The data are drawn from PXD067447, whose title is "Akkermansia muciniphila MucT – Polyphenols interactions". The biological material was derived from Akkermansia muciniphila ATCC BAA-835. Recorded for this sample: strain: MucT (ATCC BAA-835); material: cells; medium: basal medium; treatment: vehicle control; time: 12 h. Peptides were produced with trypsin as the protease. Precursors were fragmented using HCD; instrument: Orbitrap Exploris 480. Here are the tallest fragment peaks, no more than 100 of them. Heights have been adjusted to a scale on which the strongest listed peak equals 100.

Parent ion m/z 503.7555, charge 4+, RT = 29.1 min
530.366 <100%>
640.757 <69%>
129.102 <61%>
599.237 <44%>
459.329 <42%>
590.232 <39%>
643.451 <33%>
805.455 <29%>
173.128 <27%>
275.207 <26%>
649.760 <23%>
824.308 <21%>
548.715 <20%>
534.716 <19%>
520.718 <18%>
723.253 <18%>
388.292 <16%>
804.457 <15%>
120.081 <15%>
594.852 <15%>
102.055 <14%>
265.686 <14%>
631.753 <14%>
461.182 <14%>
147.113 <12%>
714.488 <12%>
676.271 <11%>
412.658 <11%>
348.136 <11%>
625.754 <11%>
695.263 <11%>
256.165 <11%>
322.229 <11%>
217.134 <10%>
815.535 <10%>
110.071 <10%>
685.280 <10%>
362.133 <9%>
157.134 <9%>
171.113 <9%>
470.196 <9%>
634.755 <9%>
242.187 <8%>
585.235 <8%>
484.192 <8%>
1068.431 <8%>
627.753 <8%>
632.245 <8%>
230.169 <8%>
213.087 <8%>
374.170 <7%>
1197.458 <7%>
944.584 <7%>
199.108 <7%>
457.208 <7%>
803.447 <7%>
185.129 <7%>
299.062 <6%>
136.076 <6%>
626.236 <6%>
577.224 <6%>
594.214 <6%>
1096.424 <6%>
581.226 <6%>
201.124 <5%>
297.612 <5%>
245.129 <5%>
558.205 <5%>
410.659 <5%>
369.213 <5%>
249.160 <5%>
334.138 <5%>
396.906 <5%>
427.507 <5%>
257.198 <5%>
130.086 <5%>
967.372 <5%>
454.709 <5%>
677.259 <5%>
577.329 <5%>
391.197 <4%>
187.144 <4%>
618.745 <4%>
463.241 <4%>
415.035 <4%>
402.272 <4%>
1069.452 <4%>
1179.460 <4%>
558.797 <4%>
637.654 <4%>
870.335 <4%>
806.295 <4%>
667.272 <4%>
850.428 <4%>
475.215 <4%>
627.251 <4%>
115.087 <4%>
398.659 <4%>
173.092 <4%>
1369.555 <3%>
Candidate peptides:
* TPDEDHEPFETAIAAIKK: 99%
PTMs: none
Matched intensity: 71%
Backbone bonds with an ion: 15 of 17
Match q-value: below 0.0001
Source protein: Pyruvate, phosphate dikinase (Amuc_1974, B2UNS1)
Location: 166-183
Protein's organism: Akkermansia muciniphila
Neutral mass: 2010.993 Da
Order not shown by the fragments: D3-D5
Ions assigned:
ion	m/z
imm E	102.055
imm H	110.071
imm F	120.081
y1-H2O	129.102
y1-NH3	130.086
y1	147.113
AI-CO internal	157.134
a2	171.113
TA internal	173.092
AI internal	185.129
b2	199.108
PD internal	213.087
PF-CO internal	217.134
y4++	230.169
IK internal	242.187
PF internal	245.129
AIA internal	256.165
y2-H2O	257.198
y5++	265.686
y2	275.207
y6++	322.229
b6++	348.136
EPF internal	374.170
y3	388.292
y11+++	396.906
b7++	412.658
y4	459.329
b8++	461.182
PFET internal	475.215
y5	530.366
b9++	534.716
b5	558.205
b10-H2O++	590.232
PDEDH internal	594.214
y11++	594.852
b10++	599.237
y17+++	637.654
b11-H2O++	640.757
y6	643.451
b11++	649.760
a6	667.272
b12-H2O++	676.271
b6-H2O	677.259
b12++	685.280
b6	695.263
y7	714.488
PDEDHE internal	723.253
b7-H2O	806.295
y8	815.535
b7	824.308
y9	944.584
b9	1068.431
b10-H2O	1179.460
b10	1197.458
b12	1369.555